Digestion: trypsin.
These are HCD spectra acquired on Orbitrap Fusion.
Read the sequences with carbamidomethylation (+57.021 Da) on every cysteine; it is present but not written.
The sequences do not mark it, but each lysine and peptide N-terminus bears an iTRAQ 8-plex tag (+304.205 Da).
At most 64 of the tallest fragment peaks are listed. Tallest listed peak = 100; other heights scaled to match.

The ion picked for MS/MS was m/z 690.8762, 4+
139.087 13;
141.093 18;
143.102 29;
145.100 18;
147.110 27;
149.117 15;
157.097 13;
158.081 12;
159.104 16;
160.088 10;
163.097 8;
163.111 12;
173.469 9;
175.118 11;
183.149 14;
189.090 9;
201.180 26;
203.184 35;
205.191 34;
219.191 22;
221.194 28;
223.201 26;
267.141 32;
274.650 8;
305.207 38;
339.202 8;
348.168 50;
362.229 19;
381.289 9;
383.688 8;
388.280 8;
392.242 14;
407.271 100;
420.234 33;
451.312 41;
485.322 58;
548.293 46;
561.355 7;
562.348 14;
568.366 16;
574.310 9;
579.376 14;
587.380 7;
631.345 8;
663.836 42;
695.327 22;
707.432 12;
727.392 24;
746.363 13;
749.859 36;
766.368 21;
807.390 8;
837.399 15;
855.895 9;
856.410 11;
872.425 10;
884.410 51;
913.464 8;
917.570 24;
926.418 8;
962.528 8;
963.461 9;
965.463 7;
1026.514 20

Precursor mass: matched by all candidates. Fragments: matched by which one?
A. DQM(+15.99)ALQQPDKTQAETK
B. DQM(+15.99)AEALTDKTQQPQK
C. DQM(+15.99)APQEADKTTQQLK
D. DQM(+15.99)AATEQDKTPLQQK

Pick D, DQM(+15.99)AATEQDKTPLQQK.

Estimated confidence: 0.99
Identified fragments: 339.202 int. PLQ, 392.242 a1, 420.234 b1, 451.312 y1, 548.293 b2, 562.348 y2-NH3, 579.376 y2, 695.327 b3, 707.432 y3, 766.368 b4, 837.399 b5, 913.464 b11-H2O++, 917.570 y5, 962.528 y11++